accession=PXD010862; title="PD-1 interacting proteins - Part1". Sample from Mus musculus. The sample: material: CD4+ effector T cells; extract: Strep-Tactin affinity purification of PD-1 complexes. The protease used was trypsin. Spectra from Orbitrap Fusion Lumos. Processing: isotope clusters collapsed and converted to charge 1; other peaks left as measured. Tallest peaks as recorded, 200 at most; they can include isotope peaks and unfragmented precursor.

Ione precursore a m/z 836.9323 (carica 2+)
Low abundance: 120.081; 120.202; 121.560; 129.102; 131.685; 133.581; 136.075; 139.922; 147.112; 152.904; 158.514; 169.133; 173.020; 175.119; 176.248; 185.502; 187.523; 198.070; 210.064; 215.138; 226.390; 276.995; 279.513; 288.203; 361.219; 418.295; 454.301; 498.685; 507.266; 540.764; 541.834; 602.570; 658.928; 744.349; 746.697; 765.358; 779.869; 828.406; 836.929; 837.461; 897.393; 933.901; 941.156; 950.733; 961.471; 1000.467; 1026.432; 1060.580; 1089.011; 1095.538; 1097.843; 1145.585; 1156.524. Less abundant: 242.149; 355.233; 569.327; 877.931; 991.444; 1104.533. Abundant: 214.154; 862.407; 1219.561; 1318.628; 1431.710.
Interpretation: [Carbamidomethyl]-AILVDLEPGTMDSVR (moderate, 70%)
Neutral mass: 1671.850 Da
Ion assignments: y1 = 175.119 | a2 = 214.154 | b2 = 242.149 | b3 = 355.233 | y3 = 361.219 | b4 = 454.301 | b5 = 569.327 | y7 = 765.358 | parent++ = 836.929 | y8 = 862.407 | y9 = 991.444 | y10 = 1104.533 | y11 = 1219.561 | y12 = 1318.628 | y13 = 1431.710